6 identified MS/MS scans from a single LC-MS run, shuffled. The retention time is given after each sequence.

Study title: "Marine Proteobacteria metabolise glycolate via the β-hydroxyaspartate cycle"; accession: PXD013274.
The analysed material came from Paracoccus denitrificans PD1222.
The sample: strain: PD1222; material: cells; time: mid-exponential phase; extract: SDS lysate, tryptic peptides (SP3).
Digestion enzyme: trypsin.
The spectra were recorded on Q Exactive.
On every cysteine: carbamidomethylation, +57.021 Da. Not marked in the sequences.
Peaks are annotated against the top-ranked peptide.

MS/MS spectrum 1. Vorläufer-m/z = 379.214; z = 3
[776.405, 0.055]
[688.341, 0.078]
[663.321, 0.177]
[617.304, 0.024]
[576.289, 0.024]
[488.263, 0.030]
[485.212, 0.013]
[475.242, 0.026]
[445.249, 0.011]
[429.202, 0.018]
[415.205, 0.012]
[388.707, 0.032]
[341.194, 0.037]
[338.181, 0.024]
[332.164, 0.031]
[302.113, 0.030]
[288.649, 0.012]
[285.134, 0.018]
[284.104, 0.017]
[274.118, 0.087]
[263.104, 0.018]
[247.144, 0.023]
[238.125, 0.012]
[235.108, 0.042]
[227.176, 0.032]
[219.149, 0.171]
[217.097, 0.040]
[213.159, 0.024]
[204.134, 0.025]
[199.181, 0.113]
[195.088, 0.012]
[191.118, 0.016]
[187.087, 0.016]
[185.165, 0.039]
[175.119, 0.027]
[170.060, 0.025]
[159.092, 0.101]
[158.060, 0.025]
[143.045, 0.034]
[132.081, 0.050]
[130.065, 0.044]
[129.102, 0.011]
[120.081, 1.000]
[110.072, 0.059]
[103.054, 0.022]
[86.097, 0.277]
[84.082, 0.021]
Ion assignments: 175.119 (y1+) | 338.181 (y2+) | 475.242 (y3+) | 238.125 (y3++) | 576.289 (y4+) | 288.649 (y4++) | 663.321 (y5+) | 332.164 (y5++) | 776.405 (y6+) | 388.707 (y6++) | 445.249 (y7++) | 247.144 (b2+) | 219.149 (a2+) | 185.165 (VL-CO internal) | 199.181 (LL-CO internal) | 213.159 (VL internal) | 227.176 (LL internal) | 86.097 (imm L/I) | 110.072 (imm H) | 120.081 (imm F)
Rank 1: FVLLSTHYR
Probability correct: 99%
RT (min): 53.6

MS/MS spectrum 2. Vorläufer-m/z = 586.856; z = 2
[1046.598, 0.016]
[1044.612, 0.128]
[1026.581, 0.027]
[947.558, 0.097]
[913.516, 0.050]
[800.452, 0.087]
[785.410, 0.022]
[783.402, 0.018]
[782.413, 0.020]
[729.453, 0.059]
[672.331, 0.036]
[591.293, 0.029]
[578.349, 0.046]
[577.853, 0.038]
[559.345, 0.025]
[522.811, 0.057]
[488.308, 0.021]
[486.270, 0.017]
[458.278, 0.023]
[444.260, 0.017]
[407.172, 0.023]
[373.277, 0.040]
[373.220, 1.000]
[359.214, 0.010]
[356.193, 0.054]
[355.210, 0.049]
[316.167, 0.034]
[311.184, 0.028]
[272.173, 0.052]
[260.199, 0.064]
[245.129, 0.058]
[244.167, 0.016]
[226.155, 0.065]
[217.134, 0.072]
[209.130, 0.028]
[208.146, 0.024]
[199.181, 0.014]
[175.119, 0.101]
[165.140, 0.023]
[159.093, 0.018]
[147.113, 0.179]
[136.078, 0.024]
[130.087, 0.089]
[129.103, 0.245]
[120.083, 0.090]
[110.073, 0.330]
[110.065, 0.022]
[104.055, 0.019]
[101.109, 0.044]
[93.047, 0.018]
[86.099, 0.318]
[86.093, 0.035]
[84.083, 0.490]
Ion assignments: 147.113 (y1+) | 260.199 (y2+) | 373.277 (y3+) | 488.308 (y4+) | 559.345 (y5+) | 729.453 (y7+) | 947.558 (y9+) | 1044.612 (y10+) | 522.811 (y10++) | 226.155 (b2+) | 373.220 (b3+) | 444.260 (b4+) | 913.516 (b9+) | 129.103 (y1-H2O+) | 130.087 (y1-NH3+) | 208.146 (b2-H2O+) | 209.130 (b2-NH3+) | 355.210 (b3-H2O+) | 356.193 (b3-NH3+) | 782.413 (b8-H2O+) | 783.402 (b8-NH3+) | 577.853 (precursor-H2O++) | 578.349 (precursor-NH3++) | 217.134 (PF-CO internal) | 245.129 (PF internal) | 316.167 (PFA internal) | 486.270 (PFAGL internal) | 86.099 (imm L/I) | 120.083 (imm F)
Rank 1: KPFAGLADLLK
Probability correct: 99%
RT (min): 83.9

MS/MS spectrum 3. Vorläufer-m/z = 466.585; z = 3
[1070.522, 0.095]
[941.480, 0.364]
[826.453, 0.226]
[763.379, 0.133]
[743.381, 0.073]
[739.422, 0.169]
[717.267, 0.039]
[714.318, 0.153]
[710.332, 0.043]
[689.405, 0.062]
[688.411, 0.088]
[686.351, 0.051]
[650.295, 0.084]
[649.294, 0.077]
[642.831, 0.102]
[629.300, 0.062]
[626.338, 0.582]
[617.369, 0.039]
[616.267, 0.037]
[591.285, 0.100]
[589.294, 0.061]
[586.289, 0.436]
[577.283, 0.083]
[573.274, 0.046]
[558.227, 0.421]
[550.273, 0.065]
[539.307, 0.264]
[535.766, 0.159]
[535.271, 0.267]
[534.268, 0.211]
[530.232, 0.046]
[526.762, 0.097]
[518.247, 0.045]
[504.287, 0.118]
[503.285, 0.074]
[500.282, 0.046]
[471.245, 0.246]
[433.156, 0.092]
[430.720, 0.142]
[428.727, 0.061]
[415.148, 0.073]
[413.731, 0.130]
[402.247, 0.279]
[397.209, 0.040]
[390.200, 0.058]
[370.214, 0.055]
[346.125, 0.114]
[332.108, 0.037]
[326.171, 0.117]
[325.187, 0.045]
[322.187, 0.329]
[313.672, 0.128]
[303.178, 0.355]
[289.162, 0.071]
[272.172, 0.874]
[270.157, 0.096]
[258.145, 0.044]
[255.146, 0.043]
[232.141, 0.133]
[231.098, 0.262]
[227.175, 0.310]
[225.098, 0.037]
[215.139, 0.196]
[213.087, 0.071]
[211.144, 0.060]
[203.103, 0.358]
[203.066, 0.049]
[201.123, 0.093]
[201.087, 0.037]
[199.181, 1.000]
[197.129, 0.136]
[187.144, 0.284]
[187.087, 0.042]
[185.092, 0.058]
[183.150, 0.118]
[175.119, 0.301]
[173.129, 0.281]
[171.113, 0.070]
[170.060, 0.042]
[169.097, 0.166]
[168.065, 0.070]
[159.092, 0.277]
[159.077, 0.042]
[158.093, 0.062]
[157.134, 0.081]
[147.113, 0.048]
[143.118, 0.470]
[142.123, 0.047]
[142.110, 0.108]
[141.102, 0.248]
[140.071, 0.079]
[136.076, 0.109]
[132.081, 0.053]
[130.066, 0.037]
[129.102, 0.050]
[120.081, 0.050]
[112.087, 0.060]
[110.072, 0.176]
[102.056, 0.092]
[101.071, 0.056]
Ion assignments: 175.119 (y1+) | 232.141 (y2+) | 303.178 (y3+) | 402.247 (y4+) | 539.307 (y5+) | 270.157 (y5++) | 626.338 (y6+) | 313.672 (y6++) | 739.422 (y7+) | 370.214 (y7++) | 826.453 (y8+) | 413.731 (y8++) | 941.480 (y9+) | 471.245 (y9++) | 1070.522 (y10+) | 535.766 (y10++) | 586.289 (y11++) | 642.831 (y12++) | 227.175 (b2+) | 158.093 (y1-NH3+) | 526.762 (y10-H2O++) | 577.283 (y11-H2O++) | 199.181 (a2+) | 332.108 (EDS internal) | 346.125 (TED internal) | 433.156 (TEDS internal) | 102.056 (imm E) | 110.072 (imm H) | 112.087 (imm R-NH3)
Rank 1: ILTEDSLSHVAGR
Probability correct: 99%
Likely interfering peptide: RDDGNVGWIDPR (3+, m/z 467.23): 272.172 (y2+) | 500.282 (y4+) | 558.227 (b5+) | 714.318 (b7+) | 743.381 (y6+)
RT (min): 42.5

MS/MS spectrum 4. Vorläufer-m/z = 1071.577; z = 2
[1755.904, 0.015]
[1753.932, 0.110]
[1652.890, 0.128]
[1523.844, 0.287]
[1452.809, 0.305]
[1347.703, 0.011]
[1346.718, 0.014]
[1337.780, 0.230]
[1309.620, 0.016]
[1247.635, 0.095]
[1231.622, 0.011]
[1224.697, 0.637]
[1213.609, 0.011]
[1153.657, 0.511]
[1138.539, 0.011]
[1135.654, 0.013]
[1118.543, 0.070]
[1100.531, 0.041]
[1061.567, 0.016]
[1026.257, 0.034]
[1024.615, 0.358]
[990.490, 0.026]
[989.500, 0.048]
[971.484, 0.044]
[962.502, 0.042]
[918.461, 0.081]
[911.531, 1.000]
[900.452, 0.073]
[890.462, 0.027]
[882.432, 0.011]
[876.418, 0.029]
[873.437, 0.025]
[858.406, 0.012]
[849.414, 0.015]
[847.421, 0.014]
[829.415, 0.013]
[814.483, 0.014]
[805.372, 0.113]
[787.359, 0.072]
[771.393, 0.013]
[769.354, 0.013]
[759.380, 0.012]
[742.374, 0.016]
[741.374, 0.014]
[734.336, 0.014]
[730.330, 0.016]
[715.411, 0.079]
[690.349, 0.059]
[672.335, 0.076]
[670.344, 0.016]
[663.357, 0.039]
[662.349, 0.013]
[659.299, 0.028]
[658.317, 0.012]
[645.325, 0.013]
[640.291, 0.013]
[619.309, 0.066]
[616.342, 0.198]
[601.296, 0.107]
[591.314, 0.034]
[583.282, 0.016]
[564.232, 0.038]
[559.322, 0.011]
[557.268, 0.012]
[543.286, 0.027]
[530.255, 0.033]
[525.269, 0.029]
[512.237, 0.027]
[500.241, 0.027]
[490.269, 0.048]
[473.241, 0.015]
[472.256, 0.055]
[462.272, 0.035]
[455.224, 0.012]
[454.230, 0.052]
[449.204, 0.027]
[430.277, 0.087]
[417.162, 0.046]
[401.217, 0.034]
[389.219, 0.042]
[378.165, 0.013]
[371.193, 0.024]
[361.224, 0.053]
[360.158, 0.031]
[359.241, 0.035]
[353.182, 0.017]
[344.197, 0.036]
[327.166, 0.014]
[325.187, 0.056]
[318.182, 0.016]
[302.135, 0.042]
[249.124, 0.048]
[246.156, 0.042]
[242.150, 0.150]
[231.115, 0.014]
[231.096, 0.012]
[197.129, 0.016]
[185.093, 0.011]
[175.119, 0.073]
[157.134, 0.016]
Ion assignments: 175.119 (y1+) | 246.156 (y2+) | 359.241 (y3+) | 430.277 (y4+) | 559.322 (y5+) | 616.342 (y6+) | 715.411 (y7+) | 814.483 (y8+) | 911.531 (y9+) | 1024.615 (y10+) | 1153.657 (y11+) | 1224.697 (y12+) | 1337.780 (y13+) | 1452.809 (y14+) | 1523.844 (y15+) | 1652.890 (y16+) | 1753.932 (y17+) | 242.150 (b3+) | 389.219 (b4+) | 490.269 (b5+) | 619.309 (b6+) | 690.349 (b7+) | 805.372 (b8+) | 918.461 (b9+) | 989.500 (b10+) | 1118.543 (b11+) | 1231.622 (b12+) | 1135.654 (y11-H2O+) | 472.256 (b5-H2O+) | 601.296 (b6-H2O+) | 672.335 (b7-H2O+) | 787.359 (b8-H2O+) | 900.452 (b9-H2O+) | 971.484 (b10-H2O+) | 1100.531 (b11-H2O+) | 1213.609 (b12-H2O+) | 361.224 (a4+) | 462.272 (a5+) | 591.314 (a6+) | 662.349 (a7+) | 890.462 (a9+) | 197.129 (PV internal) | 231.096 (TE internal) | 231.115 (FT-H2O internal) | 249.124 (FT internal) | 302.135 (TEA internal) | 318.182 (GLF internal) | 360.158 (FTE-H2O internal) | 371.193 (ADLA internal) | 378.165 (FTE internal) | 417.162 (TEAD internal) | 449.204 (FTEA internal)
Rank 1: AGLFTEADLAELPVVGEALAR
Probability correct: 99%
RT (min): 137.5

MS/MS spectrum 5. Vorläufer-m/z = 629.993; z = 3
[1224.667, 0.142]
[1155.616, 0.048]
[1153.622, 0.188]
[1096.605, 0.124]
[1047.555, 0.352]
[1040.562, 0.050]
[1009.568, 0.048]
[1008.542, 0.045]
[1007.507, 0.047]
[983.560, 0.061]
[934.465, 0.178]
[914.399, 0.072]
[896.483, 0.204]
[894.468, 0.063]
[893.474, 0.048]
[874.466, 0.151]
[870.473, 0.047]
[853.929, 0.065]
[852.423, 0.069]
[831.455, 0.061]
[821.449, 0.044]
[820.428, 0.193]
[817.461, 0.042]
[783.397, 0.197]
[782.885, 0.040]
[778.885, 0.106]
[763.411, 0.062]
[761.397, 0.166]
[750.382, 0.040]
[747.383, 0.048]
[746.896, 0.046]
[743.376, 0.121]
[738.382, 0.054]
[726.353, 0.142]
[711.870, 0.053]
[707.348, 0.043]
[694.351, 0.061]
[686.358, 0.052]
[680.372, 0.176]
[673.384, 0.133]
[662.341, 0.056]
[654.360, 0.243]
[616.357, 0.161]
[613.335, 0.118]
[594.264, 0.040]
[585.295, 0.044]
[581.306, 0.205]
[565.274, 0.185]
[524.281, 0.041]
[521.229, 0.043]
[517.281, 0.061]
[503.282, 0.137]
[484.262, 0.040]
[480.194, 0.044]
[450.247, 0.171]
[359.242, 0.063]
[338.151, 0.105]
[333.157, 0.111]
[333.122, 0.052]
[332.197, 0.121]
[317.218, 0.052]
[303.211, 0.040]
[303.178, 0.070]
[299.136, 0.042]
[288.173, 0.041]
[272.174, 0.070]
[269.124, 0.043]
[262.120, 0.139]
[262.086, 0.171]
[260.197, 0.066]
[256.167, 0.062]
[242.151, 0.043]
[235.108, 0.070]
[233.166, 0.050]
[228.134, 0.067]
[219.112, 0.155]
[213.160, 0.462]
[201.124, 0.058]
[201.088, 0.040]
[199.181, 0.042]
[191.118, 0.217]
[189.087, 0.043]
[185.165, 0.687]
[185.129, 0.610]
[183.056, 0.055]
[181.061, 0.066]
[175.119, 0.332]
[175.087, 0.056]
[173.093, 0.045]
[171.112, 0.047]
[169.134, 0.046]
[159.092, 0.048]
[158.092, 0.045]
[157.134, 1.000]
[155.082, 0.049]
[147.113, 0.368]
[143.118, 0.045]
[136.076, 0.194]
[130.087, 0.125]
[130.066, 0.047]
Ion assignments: 147.113 (y1+) | 260.197 (y2+) | 654.360 (y5+) | 783.397 (y6+) | 896.483 (y7+) | 1009.568 (y8+) | 1096.605 (y9+) | 1153.622 (y10+) | 1224.667 (y11+) | 686.358 (y12++) | 743.376 (y13++) | 778.885 (y14++) | 852.423 (y15++) | 185.129 (b2+) | 332.197 (b3+) | 517.281 (b5+) | 130.087 (y1-NH3+) | 746.896 (y14-CH4SO++) | 820.428 (y15-CH4SO++) | 157.134 (a2+) | 333.122 (ANM(ox) internal) | 333.157 (FAN internal) | 480.194 (FANM(ox) internal)
Rank 1: ALFANM(ox)AGSLIEHEQIK
Probability correct: 99%
RT (min): 70.6

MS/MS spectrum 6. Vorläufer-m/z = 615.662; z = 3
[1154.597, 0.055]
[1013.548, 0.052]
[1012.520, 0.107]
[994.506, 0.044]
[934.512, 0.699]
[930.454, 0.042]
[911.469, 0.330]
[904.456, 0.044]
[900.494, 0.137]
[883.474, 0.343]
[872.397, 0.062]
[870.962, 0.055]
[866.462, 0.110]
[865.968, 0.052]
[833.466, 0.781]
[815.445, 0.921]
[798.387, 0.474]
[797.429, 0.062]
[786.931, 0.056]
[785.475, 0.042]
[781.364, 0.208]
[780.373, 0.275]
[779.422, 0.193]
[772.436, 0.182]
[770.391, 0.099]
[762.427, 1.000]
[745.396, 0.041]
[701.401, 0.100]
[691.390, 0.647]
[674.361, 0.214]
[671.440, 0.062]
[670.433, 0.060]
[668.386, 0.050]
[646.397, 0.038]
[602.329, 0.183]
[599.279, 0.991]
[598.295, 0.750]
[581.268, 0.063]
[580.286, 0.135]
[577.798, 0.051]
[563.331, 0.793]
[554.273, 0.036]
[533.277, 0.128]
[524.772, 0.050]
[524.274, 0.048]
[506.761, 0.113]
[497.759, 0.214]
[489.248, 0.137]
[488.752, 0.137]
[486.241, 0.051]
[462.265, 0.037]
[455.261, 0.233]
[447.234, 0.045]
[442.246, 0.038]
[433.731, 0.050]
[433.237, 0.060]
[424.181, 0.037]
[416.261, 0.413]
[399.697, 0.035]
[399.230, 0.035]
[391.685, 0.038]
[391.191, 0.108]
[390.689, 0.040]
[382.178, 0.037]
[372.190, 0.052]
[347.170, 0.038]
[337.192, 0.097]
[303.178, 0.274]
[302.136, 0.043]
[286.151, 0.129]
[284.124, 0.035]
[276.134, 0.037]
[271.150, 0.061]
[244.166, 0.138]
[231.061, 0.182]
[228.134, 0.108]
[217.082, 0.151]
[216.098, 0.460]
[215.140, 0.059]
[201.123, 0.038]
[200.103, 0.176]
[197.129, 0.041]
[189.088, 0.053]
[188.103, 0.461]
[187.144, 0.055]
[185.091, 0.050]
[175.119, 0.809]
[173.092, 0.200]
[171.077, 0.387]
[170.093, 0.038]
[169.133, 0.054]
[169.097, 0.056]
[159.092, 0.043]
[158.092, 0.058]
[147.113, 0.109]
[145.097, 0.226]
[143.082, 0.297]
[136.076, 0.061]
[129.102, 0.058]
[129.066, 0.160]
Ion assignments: 175.119 (y1+) | 303.178 (y2+) | 416.261 (y3+) | 563.331 (y4+) | 691.390 (y5+) | 762.427 (y6+) | 833.466 (y7+) | 934.512 (y8+) | 786.931 (y15++) | 815.445 (y16++) | 865.968 (y17++) | 216.098 (b2+) | 486.241 (b5+) | 798.387 (b9+) | 399.697 (b9++) | 911.469 (b10+) | 1012.520 (b11+) | 506.761 (b11++) | 1154.597 (b13+) | 577.798 (b13++) | 158.092 (y1-NH3+) | 286.151 (y2-NH3+) | 674.361 (y5-NH3+) | 745.396 (y6-NH3+) | 780.373 (b9-H2O+) | 781.364 (b9-NH3+) | 390.689 (b9-H2O++) | 447.234 (b10-H2O++) | 994.506 (b11-H2O+) | 497.759 (b11-H2O++) | 533.277 (b12-H2O++) | 188.103 (a2+) | 770.391 (a9+) | 883.474 (a10+) | 129.066 (AG internal) | 143.082 (AA internal) | 145.097 (TA-CO internal) | 169.097 (PA internal) | 173.092 (TA internal) | 187.144 (IT-CO internal) | 197.129 (IT-H2O internal) | 200.103 (AQ internal) | 201.123 (SI internal) | 215.140 (IT internal) | 271.150 (GGR internal) | 276.134 (QF internal) | 347.170 (AQF internal) | 372.190 (TAAQ internal)
Rank 1: NTGGRPAGSITAAQFLQR
Probability correct: 99%
RT (min): 55.5